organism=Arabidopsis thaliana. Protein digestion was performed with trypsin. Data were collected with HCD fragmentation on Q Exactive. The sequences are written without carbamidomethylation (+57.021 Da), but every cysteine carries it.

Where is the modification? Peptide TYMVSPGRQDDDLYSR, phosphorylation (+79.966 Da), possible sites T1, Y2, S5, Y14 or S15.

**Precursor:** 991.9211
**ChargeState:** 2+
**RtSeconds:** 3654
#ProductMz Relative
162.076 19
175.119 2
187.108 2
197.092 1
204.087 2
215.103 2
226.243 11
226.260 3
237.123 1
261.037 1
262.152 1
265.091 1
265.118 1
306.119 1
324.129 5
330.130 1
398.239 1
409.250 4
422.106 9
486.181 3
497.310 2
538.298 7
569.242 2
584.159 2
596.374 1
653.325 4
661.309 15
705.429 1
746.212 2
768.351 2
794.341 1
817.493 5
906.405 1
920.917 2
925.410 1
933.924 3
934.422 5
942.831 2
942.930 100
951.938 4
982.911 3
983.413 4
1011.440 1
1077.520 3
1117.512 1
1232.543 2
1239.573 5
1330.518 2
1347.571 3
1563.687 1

b2 at 265.118 and y13 2+ at 794.341: consistent with S5, not with Y2. Putting the modification on S5 matches b2 at 265.118 and y13 2+ at 794.341; putting it on T1 does not. The observation of y4 at 538.298, y5 at 653.325 and y6 at 768.351 is consistent with S5 and inconsistent with Y14. The residue carrying it is S5: TYMVS[Phospho]PGRQDDDLYSR.

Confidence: 99%
Annotated peaks:
- y1, 175.119
- a2, 237.123
- y2, 262.152
- b2, 265.118
- y4, 538.298
- y5, 653.325
- y11 2+, 661.309
- y6, 768.351
- y13 2+, 794.341
- p-H3PO4 2+, 942.930
- p-H2O 2+, 982.911
- p-NH3 2+, 983.413
- y8, 1011.440
- b10-H3PO4, 1117.512
- b11-H3PO4, 1232.543
- b11, 1330.518
- b12-H3PO4, 1347.571